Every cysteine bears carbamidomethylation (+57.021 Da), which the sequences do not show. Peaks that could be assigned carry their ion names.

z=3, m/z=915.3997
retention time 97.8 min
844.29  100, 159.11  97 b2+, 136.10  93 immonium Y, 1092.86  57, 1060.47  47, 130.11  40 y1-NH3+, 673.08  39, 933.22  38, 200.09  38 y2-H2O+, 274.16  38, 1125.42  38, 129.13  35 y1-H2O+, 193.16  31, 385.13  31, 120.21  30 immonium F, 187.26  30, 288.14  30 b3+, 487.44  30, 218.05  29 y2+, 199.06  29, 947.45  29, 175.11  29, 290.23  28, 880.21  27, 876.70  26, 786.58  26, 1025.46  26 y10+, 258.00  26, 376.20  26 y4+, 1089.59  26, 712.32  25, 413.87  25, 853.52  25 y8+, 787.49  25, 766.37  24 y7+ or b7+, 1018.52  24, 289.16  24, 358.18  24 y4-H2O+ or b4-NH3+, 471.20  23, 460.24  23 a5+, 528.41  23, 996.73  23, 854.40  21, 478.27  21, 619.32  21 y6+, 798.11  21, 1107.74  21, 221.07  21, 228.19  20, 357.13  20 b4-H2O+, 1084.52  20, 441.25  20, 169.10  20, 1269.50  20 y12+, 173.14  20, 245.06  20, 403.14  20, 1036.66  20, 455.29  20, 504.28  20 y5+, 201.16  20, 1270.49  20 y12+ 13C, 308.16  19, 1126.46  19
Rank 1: SAESLYDFNLATYDEGDSFDQSAAK 90%
Modifications: none | Molecular formula: C119H170N28O47 | Theoretical neutral mass: 2743.1773 Da | Share of listed intensity explained: 34% | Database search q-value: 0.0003 | Precursor neutral mass: 2743.177 Da

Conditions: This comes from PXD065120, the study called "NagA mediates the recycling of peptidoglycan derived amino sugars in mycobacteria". The origin of the sample is Mycolicibacterium smegmatis. Experimental condition: material: whole cells; medium: Middlebrook 7H9; time: mid-exponential phase (OD600 0.8); genotype: nagA deletion mutant. The protein sample was treated with trypsin for digestion. Mass spectrometer used: Orbitrap Fusion. MS2 resolution: low (0.5 m/z tolerance).